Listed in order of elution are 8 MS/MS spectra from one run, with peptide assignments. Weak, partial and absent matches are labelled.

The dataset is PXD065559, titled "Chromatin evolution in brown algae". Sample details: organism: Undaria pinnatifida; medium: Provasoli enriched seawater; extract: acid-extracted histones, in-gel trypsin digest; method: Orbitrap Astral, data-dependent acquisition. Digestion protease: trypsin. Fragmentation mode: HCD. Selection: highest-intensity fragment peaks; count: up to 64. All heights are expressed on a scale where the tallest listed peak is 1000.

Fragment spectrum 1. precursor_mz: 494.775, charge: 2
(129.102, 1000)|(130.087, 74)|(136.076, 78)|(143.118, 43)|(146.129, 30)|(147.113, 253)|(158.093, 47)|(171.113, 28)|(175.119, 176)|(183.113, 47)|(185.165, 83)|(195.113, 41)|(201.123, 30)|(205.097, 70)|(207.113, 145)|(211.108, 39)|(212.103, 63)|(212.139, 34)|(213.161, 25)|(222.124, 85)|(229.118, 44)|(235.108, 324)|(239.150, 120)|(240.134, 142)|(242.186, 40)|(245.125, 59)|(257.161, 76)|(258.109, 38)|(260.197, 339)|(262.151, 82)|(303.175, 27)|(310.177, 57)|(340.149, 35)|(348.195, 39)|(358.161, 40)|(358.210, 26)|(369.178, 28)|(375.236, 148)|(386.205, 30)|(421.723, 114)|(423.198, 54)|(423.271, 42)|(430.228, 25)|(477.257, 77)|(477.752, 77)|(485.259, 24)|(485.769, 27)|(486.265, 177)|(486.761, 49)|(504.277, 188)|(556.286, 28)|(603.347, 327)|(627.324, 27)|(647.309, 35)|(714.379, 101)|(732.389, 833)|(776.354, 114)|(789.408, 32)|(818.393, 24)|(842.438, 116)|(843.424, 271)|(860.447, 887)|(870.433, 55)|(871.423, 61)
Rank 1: KQEVEISR, 99%
Annotation:
| m/z | ion |
|---|---|
| 175.119 | y1 |
| 262.151 | y2 |
| 375.236 | y3 |
| 504.277 | y4 |
| 603.347 | y5 |
| 732.389 | y6 |
| 860.447 | y7 |
| 257.161 | b2 |
| 386.205 | b3 |
| 158.093 | y1-NH3 |
| 245.125 | y2-NH3 |
| 714.379 | y6-H2O |
| 842.438 | y7-H2O |
| 843.424 | y7-NH3 |
| 421.723 | y7-H2O^2+ |
| 239.150 | b2-H2O |
| 240.134 | b2-NH3 |
| 369.178 | b3-NH3 |
| 358.210 | a3 |
| 485.769 | prec-H2O^2+ |
| 486.265 | prec-NH3^2+ |
| 183.113 | internal-IS-H2O |
| 201.123 | internal-IS |
| 211.108 | internal-EV-H2O |
| 229.118 | internal-EV |
| 258.109 | internal-QE |
| 340.149 | internal-EVE-H2O |
| 358.161 | internal-EVE |

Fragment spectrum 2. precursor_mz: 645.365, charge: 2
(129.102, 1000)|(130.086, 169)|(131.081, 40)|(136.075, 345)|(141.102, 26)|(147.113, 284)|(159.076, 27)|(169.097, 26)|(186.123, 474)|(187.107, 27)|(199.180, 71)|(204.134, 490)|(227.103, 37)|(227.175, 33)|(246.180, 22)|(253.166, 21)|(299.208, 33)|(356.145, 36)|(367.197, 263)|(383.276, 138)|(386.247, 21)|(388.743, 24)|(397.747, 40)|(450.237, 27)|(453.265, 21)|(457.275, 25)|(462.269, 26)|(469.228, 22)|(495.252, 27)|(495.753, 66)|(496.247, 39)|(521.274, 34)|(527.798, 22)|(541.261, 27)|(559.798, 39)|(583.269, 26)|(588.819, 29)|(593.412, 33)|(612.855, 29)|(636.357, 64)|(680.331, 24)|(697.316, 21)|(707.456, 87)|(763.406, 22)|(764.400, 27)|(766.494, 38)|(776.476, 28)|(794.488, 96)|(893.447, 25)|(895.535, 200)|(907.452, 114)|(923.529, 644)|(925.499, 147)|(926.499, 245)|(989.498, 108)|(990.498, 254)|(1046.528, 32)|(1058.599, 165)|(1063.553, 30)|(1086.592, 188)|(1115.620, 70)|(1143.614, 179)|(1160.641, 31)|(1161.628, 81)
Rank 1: ILRPLNSEYGK, 99%
Annotation:
| m/z | ion |
|---|---|
| 147.113 | y1 |
| 204.134 | y2 |
| 367.197 | y3 |
| 583.269 | y5 |
| 697.316 | y6 |
| 907.452 | y8 |
| 1063.553 | y9 |
| 588.819 | y10^2+ |
| 227.175 | b2 |
| 383.276 | b3 |
| 593.412 | b5 |
| 707.456 | b6 |
| 794.488 | b7 |
| 397.747 | b7^2+ |
| 923.529 | b8 |
| 462.269 | b8^2+ |
| 1086.592 | b9 |
| 1143.614 | b10 |
| 129.102 | y1-H2O |
| 130.086 | y1-NH3 |
| 186.123 | y2-H2O |
| 187.107 | y2-NH3 |
| 1046.528 | y9-NH3 |
| 776.476 | b7-H2O |
| 388.743 | b7-H2O^2+ |
| 453.265 | b8-H2O^2+ |
| 199.180 | a2 |
| 766.494 | a7 |
| 895.535 | a8 |
| 1058.599 | a9 |
| 1115.620 | a10 |
| 636.357 | prec-H2O^2+ |
| 541.261 | internal-PLNSE |
| 136.075 | imm Y |

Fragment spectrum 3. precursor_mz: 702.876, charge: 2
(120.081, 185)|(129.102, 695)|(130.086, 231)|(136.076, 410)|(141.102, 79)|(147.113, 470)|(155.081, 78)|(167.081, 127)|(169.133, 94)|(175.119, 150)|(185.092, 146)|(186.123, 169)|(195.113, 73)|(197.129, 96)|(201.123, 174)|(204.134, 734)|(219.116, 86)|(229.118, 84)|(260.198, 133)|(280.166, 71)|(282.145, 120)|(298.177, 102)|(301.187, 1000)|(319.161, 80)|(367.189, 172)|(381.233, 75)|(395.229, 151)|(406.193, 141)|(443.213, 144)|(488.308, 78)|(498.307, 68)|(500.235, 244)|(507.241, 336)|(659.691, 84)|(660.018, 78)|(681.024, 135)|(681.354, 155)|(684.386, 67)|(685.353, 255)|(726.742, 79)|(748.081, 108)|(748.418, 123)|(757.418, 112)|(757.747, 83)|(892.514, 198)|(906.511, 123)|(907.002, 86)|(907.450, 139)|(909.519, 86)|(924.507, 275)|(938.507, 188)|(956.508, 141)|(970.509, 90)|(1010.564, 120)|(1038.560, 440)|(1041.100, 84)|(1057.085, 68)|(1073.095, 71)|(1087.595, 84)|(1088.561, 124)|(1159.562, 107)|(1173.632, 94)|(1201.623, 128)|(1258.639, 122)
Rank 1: DILRPLNSEYGK, 99%
Annotation:
| m/z | ion |
|---|---|
| 147.113 | y1 |
| 204.134 | y2 |
| 907.450 | y8 |
| 229.118 | b2 |
| 498.307 | b4 |
| 909.519 | b8 |
| 1038.560 | b9 |
| 1201.623 | b10 |
| 1258.639 | b11 |
| 129.102 | y1-H2O |
| 130.086 | y1-NH3 |
| 186.123 | y2-H2O |
| 201.123 | a2 |
| 1010.564 | a9 |
| 1173.632 | a10 |
| 136.076 | imm Y |

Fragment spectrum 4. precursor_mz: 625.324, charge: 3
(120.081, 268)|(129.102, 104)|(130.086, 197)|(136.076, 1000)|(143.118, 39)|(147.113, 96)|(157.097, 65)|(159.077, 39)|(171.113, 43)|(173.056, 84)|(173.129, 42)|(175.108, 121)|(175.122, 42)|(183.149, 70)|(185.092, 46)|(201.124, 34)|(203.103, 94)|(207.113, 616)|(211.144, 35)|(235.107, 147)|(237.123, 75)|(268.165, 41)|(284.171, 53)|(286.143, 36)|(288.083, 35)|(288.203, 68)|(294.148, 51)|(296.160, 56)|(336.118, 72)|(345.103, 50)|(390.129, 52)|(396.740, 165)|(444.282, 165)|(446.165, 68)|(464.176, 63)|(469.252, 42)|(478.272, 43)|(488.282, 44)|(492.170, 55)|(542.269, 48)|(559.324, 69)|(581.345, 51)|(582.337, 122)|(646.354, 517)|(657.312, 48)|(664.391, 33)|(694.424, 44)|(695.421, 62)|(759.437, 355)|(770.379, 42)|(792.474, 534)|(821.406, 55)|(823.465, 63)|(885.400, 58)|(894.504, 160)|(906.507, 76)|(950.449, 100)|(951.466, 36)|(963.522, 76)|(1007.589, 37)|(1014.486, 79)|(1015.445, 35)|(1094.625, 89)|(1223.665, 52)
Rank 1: TTYDGLESIAEIHPSIK, 99%
Annotation:
| m/z | ion |
|---|---|
| 147.113 | y1 |
| 444.282 | y4 |
| 581.345 | y5 |
| 694.424 | y6 |
| 823.465 | y7 |
| 894.504 | y8 |
| 1007.589 | y9 |
| 1094.625 | y10 |
| 1223.665 | y11 |
| 203.103 | b2 |
| 129.102 | y1-H2O |
| 130.086 | y1-NH3 |
| 185.092 | b2-H2O |
| 175.108 | a2 |
| 336.118 | internal-YDG |
| 136.076 | imm Y |

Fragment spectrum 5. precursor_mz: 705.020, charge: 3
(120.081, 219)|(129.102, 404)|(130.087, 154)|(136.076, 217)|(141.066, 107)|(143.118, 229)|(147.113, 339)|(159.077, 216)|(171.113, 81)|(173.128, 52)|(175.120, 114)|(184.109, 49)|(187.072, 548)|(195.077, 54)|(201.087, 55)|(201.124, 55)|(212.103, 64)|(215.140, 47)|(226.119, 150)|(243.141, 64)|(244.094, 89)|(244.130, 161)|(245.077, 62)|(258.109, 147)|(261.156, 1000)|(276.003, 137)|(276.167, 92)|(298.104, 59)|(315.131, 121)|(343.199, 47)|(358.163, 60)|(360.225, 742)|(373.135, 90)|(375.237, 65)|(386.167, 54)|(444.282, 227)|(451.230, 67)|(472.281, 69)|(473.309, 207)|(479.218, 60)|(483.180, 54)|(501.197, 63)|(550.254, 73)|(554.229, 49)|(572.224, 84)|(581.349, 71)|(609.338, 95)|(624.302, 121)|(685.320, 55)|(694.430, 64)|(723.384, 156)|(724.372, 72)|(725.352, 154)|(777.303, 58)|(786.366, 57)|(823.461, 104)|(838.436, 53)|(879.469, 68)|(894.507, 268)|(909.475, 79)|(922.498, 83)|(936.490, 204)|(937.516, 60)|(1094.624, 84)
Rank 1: NPT[Formyl]TYDGLESIAEIHPSIK, 35%; NPTT[Formyl]YDGLESIAEIHPSIK, 35%; [Formyl]-NPTTYDGLESIAEIHPSIK, 15%
Annotation, taking the likeliest candidate:
| m/z | ion |
|---|---|
| 147.113 | y1 |
| 444.282 | y4 |
| 581.349 | y5 |
| 694.430 | y6 |
| 823.461 | y7 |
| 894.507 | y8 |
| 1094.624 | y10 |
| 212.103 | b2 |
| 777.303 | b7 |
| 129.102 | y1-H2O |
| 130.087 | y1-NH3 |
| 195.077 | b2-NH3 |
| 184.109 | a2 |
| 136.076 | imm Y |

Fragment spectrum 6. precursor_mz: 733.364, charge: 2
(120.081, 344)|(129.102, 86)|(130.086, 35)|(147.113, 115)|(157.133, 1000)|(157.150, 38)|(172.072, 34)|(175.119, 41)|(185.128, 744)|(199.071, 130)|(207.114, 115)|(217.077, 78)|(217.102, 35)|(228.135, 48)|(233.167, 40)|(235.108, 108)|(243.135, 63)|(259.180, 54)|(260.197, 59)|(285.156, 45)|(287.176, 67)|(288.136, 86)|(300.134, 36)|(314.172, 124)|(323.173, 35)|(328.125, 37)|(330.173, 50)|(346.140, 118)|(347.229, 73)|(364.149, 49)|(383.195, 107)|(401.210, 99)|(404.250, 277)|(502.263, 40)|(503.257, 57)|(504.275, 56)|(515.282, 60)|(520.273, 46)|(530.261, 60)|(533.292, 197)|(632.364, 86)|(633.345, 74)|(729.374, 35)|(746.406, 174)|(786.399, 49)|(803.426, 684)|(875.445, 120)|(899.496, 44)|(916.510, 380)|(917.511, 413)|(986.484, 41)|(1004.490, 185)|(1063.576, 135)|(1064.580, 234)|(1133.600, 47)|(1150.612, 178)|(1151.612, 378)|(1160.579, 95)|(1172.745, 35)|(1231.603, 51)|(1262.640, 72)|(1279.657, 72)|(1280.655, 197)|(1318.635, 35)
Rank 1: FSAK[Formyl]EELEDLTR, 75%
Annotation:
| m/z | ion |
|---|---|
| 175.119 | y1 |
| 504.275 | y4 |
| 746.406 | y6 |
| 875.445 | y7 |
| 1004.490 | y8 |
| 1160.579 | y9 |
| 1231.603 | y10 |
| 1318.635 | y11 |
| 235.108 | b2 |
| 729.374 | y6-NH3 |
| 986.484 | y8-H2O |
| 288.136 | b3-H2O |
| 207.114 | a2 |
| 120.081 | imm F |

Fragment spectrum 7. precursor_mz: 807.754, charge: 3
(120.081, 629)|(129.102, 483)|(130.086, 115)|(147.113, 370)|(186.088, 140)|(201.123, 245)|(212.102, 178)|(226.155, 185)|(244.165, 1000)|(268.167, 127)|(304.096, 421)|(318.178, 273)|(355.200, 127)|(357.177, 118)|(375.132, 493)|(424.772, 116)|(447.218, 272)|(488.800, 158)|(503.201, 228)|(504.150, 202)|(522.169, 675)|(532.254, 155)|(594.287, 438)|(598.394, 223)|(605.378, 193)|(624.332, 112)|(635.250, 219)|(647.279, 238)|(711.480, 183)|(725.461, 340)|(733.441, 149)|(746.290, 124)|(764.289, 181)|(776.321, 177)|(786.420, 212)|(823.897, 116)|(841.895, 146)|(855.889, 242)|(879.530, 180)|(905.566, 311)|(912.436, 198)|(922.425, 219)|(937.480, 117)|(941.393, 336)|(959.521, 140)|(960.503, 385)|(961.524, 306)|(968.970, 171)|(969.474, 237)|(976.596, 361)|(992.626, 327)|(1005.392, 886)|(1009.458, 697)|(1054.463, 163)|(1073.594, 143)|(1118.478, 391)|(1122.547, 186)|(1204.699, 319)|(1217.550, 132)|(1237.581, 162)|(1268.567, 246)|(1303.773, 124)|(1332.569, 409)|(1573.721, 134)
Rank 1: [Formyl]-M[Oxidation]RSLDENDLVDIAGHILLQPK, 55%; M[Oxidation]RS[Formyl]LDENDLVDIAGHILLQPK, 25%
Annotation, taking the likeliest candidate:
| m/z | ion |
|---|---|
| 147.113 | y1 |
| 244.165 | y2 |
| 598.394 | y5 |
| 711.480 | y6 |
| 424.772 | y7^2+ |
| 905.566 | y8 |
| 976.596 | y9 |
| 488.800 | y9^2+ |
| 1204.699 | y11 |
| 1303.773 | y12 |
| 532.254 | b4 |
| 647.279 | b5 |
| 776.321 | b6 |
| 1005.392 | b8 |
| 503.201 | b8^2+ |
| 1118.478 | b9 |
| 1217.550 | b10 |
| 1332.569 | b11 |
| 1573.721 | b14 |
| 855.889 | b15^2+ |
| 912.436 | b16^2+ |
| 968.970 | b17^2+ |
| 129.102 | y1-H2O |
| 130.086 | y1-NH3 |
| 226.155 | y2-H2O |
| 355.200 | y3-NH3 |
| 941.393 | b8-CH4SO |
| 1268.567 | b11-CH4SO |
| 786.420 | prec-CH4SO^3+ |
| 357.177 | internal-DIAG |
| 969.474 | b17^2+ isotope |

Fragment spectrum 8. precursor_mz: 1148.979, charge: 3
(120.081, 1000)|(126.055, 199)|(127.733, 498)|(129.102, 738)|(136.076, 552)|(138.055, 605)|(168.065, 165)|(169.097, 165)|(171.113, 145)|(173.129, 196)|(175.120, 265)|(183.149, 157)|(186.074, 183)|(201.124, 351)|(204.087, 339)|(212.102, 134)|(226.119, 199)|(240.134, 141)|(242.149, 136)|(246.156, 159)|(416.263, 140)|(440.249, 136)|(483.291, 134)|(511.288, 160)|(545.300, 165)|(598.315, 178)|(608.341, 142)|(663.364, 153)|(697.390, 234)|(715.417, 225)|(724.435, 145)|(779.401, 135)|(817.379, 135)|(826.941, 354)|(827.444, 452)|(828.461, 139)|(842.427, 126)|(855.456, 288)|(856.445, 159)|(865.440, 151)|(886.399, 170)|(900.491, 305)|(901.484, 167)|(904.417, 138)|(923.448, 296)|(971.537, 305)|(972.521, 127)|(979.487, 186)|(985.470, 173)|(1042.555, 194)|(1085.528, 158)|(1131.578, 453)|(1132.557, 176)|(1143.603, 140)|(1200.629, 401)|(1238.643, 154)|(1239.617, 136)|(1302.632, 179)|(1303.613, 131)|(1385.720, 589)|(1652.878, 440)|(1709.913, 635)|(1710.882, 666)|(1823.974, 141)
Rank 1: SIVSAASVIAAGLAVGLAAIGPGIGQGTAAGQAVEGIAR, 90%
Annotation:
| m/z | ion |
|---|---|
| 175.120 | y1 |
| 246.156 | y2 |
| 416.263 | y4 |
| 545.300 | y5 |
| 715.417 | y7 |
| 900.491 | y9 |
| 971.537 | y10 |
| 1042.555 | y11 |
| 1143.603 | y12 |
| 1200.629 | y13 |
| 1385.720 | y15 |
| 1652.878 | y18 |
| 826.941 | y18^2+ |
| 1709.913 | y19 |
| 855.456 | y19^2+ |
| 201.124 | b2 |
| 440.249 | b5-H2O |
| 511.288 | b6-H2O |
| 598.315 | b7-H2O |
| 697.390 | b8-H2O |
| 173.129 | a2 |
| 212.102 | internal-GPG |
| 242.149 | internal-AGL |
| 827.444 | y18^2+ isotope |